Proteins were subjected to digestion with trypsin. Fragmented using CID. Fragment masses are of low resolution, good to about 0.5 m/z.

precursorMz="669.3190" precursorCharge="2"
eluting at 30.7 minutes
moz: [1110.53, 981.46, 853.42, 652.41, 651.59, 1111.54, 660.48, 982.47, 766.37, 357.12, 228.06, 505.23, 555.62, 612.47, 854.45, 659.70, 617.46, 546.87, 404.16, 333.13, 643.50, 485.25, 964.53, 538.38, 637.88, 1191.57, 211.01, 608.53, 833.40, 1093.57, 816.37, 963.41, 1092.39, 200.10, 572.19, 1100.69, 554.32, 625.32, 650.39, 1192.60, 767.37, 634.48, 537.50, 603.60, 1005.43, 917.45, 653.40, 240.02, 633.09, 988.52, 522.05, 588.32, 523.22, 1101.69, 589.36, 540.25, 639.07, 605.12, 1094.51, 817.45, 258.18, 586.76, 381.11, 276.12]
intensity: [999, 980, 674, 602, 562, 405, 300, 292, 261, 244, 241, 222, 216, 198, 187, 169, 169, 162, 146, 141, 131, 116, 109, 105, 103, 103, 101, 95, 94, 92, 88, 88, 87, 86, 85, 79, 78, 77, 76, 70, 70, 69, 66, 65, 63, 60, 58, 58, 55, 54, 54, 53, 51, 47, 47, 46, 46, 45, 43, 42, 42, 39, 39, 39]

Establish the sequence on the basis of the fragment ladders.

The neutral mass calculated from the precursor m/z 669.3190 and charge 2+ is 1336.623 Da.

In the y series, reading runs from the C-terminus and begins at water plus a proton (19.018):
y2 276.12: +257.10 = a gap consistent with A + W, or E + K/Q, or R + T
y3 333.13: +57.01 = G
y4 404.16: +71.03 = A
y5 505.23: +101.07 = T
y6 652.41: +147.18 = F
y7 766.37: +113.96 = N
y8 853.42: +87.05 = S
y9 981.46: +128.04 = K/Q
y10 1110.53: +129.07 = E
Mass difference, last y ion to MH+: 227.10 = a gap consistent with A + R, or K/Q + V, or L/I + N

b ladder (N-terminus first), start = proton (1.007):
b2 228.06: +227.05 = a gap consistent with A + R, or K/Q + V, or L/I + N
b3 357.12: +129.06 = E
b4 485.25: +128.13 = K/Q
b5 572.19: +86.94 = S
b7 833.40: +261.21 = a gap consistent with F + N, or M(+15.99) + N
b9 1005.43: +172.03 = a gap consistent with A + T, or D + G
b? 1191.57: +186.14 = a gap consistent with W, or A + D, or E + G, or S + V
The last b ion falls 128.05 short of MH+ minus water, which corresponds to K/Q

The complement of y 276.12 lies 129.05 from b 1191.57: E

Sequence with mass gaps: (227.05 Da)E(K/Q)SNFTAGE(K/Q).

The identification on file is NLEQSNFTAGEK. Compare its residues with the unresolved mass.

- NL: calculated 227.127, observed 227.05
The peptide's calculated mass is 1336.626 Da.

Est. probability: 99%
Identified fragments: 276.12 [y2], 333.13 [y3], 404.16 [y4], 505.23 [y5], 652.41 [y6], 766.37 [y7], 853.42 [y8], 981.46 [y9], 1110.53 [y10], 612.47 [y11 2+], 228.06 [b2], 357.12 [b3], 485.25 [b4], 572.19 [b5], 833.40 [b7], 1005.43 [b9], 1191.57 [b11], 258.18 [y2-H2O], 963.41 [y9-H2O], 1092.39 [y10-H2O], 1093.57 [y10-NH3], 546.87 [y10-H2O 2+], 211.01 [b2-NH3], 554.32 [b5-H2O], 816.37 [b7-NH3], 917.45 [b8-NH3], 988.52 [b9-NH3], 200.10 [a2], 660.48 [parent-H2O 2+], 653.40 [y6 13C], 767.37 [y7 13C], 817.45 [b7-NH3 13C], 854.45 [y8 13C], 982.47 [y9 13C], 1094.51 [y10-NH3 13C], 1111.54 [y10 13C], 1192.60 [b11 13C]